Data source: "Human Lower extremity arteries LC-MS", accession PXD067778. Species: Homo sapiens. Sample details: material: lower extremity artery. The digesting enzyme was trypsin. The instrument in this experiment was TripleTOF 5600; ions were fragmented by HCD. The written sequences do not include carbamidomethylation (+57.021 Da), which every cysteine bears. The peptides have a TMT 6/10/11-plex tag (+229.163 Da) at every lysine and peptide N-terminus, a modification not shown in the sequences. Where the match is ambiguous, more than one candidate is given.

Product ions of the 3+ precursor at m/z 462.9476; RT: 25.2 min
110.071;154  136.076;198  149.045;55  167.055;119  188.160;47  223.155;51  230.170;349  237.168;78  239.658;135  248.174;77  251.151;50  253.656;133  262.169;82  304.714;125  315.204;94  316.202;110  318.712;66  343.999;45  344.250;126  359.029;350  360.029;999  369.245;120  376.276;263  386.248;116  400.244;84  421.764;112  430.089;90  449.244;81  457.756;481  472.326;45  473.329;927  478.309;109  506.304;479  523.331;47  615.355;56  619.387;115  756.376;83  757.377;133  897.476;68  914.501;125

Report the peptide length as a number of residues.
Length: 7 residues.

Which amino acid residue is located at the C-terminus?
Lysine, symbol K.

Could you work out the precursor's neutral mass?
By the relation M = (m/z − 1.00728) × 3, M is 1385.821 Da.

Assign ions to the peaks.
imm(H) at 110.07, imm(Y) at 136.08, internal HL-CO at 223.16, whole tag at 230.17, y2 2+ at 237.17, internal HL at 251.15, b2-NH3 2+ at 253.66, b2 2+ at 262.17, b3 2+ at 318.71, y1 at 376.28, b4 2+ at 400.24, b5-NH3 2+ at 449.24, b5 2+ at 457.76, y2 at 473.33, b2-NH3 at 506.30, b2 at 523.33, b3-NH3 at 619.39, b5-NH3 at 897.48, b5 at 914.50

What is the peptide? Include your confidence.
* RHLYDPK (very strong)

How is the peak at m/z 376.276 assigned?
m/z 376.276 is labelled y1, which refers to the last residue (K), charge 1+.

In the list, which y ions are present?
y1 and y2.

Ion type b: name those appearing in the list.
b2, b3, b4 and b5.

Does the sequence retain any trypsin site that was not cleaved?
1, after R1.